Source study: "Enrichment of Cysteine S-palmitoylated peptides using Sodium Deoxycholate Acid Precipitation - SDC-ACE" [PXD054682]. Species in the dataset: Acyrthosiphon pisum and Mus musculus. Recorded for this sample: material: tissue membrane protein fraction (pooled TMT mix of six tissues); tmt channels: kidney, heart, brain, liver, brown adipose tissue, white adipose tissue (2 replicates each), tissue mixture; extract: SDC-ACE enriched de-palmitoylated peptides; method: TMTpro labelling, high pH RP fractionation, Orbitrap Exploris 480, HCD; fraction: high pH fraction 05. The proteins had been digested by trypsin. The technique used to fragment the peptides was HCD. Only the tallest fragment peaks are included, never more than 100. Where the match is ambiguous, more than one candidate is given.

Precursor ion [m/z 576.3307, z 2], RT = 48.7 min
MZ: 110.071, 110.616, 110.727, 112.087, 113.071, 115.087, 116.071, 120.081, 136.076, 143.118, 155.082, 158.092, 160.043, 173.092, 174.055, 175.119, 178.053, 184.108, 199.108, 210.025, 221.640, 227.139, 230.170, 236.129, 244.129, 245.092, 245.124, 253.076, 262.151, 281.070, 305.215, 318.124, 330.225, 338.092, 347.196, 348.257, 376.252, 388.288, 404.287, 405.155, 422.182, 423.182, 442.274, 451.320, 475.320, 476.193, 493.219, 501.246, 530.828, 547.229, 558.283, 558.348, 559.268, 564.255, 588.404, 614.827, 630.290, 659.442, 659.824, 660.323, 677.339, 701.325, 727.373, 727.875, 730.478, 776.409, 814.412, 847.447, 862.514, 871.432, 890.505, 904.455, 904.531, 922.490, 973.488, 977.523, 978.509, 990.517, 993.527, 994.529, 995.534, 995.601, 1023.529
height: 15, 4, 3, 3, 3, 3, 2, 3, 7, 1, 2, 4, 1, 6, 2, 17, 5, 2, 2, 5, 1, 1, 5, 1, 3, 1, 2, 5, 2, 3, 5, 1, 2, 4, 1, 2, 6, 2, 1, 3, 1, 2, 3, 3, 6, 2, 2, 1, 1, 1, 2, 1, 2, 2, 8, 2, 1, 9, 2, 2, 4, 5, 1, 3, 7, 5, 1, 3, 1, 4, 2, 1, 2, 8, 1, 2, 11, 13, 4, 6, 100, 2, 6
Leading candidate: [+304.2071]-AVLAAC[+57.0215]SR
Estimated confidence: 0.99
Elemental formula: C42[13C]7H87N13[15N]2O14S | Monoisotopic mass: 1150.6453 Da | Error: +1.3 ppm | Share of listed intensity explained: 25% | Bonds covered: 7 of 7 | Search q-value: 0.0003 | Protein: Ectoderm-neural cortex protein 1 (Enc1, O35709) | Neutral mass: 1150.647 Da
Matched peaks:
m/z 112.087: immonium R-NH3
m/z 158.092: y1-NH3
m/z 175.119: y1
m/z 245.124: y2-NH3
m/z 262.151: y2
m/z 305.215: intact tag
m/z 348.257: a1
m/z 376.252: b1
m/z 405.155: y3-NH3
m/z 422.182: y3
m/z 475.320: b2
m/z 476.193: y4-NH3
m/z 493.219: y4
m/z 547.229: y5-NH3
m/z 564.255: y5
m/z 588.404: b3
m/z 659.442: b4
m/z 677.339: y6
m/z 730.478: b5
m/z 776.409: y7
m/z 862.514: a6
m/z 890.505: b6